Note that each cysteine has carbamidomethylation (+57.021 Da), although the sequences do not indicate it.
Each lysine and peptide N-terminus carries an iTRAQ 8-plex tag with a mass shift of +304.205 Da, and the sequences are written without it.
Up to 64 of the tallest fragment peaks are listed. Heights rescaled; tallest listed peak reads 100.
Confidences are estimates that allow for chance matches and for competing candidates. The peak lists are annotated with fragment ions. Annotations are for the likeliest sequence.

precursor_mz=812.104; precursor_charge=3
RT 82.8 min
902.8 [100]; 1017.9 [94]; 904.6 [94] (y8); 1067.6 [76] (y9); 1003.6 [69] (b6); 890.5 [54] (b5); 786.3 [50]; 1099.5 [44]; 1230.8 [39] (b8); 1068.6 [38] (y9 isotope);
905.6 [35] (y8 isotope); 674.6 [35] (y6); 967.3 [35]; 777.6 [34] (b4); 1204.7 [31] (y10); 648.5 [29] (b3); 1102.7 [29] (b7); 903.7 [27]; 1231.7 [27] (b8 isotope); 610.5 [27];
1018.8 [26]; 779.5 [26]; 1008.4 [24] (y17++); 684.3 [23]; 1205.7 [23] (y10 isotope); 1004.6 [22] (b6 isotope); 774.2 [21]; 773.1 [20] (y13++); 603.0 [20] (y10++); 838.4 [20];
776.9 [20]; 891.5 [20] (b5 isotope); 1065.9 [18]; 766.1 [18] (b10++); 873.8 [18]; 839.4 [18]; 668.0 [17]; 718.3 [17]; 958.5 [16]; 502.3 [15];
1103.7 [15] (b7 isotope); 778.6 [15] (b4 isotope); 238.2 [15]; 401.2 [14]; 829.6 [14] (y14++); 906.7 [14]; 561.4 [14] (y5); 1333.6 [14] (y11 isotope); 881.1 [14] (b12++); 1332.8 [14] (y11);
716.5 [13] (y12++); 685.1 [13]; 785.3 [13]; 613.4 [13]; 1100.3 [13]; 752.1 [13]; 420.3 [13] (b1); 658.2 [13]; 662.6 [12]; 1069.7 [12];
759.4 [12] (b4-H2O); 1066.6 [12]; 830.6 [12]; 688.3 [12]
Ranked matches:
- DLDELIVQHYTELTTAIR - 99%
Mods: only the fixed ones | Chemical formula: C101[13C]7H176N27[15N]O35 | Monoisotopic mass: 2433.3058 Da | Explained intensity: 52% | From protein: Exocyst complex component 4 (Exoc4, Q62824) | Position in protein: 57-74 | Observed mass: 2433.290 Da | Residues the ladder does not order: L2-D3, T11-E12, T14-R18

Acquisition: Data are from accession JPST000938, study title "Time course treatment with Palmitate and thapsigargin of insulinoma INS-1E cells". The sample was obtained from Rattus rattus. Sample conditions: material: INS-1E insulinoma cells; strain: INS-1E. The proteins had been digested by trypsin. Fragmentation was carried out by CID, with LTQ Orbitrap Velos as the instrument. Expect fragment mass errors of up to 0.5 m/z.